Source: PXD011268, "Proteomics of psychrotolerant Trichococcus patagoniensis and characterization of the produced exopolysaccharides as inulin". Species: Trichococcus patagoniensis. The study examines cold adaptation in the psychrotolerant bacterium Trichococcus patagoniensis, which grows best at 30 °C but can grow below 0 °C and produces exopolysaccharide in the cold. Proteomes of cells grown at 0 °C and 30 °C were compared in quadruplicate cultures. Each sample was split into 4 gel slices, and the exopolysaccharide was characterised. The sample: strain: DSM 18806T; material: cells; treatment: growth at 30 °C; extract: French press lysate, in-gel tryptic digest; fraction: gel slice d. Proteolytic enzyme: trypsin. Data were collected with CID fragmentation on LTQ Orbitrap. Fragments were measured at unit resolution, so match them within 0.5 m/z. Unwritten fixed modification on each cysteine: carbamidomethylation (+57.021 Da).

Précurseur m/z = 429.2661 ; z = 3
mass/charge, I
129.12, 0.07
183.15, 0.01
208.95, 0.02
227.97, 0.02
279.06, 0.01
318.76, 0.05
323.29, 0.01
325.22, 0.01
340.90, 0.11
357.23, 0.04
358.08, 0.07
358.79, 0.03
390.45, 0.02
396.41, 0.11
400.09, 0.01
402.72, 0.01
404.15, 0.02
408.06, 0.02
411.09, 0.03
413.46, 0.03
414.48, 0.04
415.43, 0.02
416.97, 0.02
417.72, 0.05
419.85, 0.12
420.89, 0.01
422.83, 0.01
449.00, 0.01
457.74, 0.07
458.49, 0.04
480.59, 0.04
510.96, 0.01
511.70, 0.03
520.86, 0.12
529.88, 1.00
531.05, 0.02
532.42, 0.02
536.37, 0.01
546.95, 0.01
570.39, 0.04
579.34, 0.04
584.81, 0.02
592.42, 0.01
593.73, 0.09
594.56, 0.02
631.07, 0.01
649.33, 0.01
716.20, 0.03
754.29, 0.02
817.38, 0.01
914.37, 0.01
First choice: VKGSPTALKVGTK
Est. probability: 0.99
Modifications: none | Precursor error: -0.1 ppm | Intensity explained: 63% | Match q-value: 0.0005 | Species: Trichococcus patagoniensis | Precursor neutral mass: 1284.776 Da
Fragment annotation: y4 = 404.15; y5 = 532.42; y7 = 716.20; y7(2+) = 358.79; y9(2+) = 457.74; y11(2+) = 529.88; y12(2+) = 593.73; y12(3+) = 396.41; b2 = 227.97; y1-H2O = 129.12; y11-H2O(2+) = 520.86; b11-H2O(3+) = 340.90